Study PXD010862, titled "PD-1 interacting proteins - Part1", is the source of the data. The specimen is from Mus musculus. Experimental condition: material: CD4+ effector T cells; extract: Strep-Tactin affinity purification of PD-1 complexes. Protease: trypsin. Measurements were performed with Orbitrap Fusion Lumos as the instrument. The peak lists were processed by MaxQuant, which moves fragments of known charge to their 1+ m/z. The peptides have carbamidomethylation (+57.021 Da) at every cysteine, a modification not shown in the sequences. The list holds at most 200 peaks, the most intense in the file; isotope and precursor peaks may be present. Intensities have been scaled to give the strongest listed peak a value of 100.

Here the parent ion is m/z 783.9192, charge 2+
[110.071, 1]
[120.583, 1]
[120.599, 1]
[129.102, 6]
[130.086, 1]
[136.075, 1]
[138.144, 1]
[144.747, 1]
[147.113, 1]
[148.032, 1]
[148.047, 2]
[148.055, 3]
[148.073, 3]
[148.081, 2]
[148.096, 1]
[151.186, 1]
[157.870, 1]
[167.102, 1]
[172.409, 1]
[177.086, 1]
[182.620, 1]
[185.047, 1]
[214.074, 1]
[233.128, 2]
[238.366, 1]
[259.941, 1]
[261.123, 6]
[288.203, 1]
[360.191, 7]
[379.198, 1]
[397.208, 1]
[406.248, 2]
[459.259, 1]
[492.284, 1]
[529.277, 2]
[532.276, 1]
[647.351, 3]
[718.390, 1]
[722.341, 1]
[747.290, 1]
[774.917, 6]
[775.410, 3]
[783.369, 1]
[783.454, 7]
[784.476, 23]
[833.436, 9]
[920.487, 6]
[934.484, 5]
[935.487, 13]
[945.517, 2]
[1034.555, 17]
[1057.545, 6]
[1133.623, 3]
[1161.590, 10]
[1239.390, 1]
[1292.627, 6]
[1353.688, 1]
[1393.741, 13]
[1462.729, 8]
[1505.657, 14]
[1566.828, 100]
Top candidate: [-17.0265]-QIATLHAQVTDMKK
Est. probability: 0.99
Modified residues: cyclisation to pyroglutamate on the N-terminus | Matched intensity: 49% | Protein match: Myosin-9 (Myh9, Q8VDD5) | Taxon: Mus musculus | Observed mass: 1565.824 Da | Order not shown by the fragments: Q1-T4, Q8-V9, T10-D11
Interpreted peaks: 1566.828 precursor; 1161.590 b11; 1292.627 b12; 1057.545 y9; 920.487 y8; 129.102 y1-18; 774.917 precursor-18^2+; 647.351 b6; 529.277 y9^2+; 406.248 y3; 945.517 b9; 718.390 b7; 397.208 b4; 147.113 y1; 110.071 Imm-H; 130.086 y1-17; 492.284 b5-18; 379.198 b4-18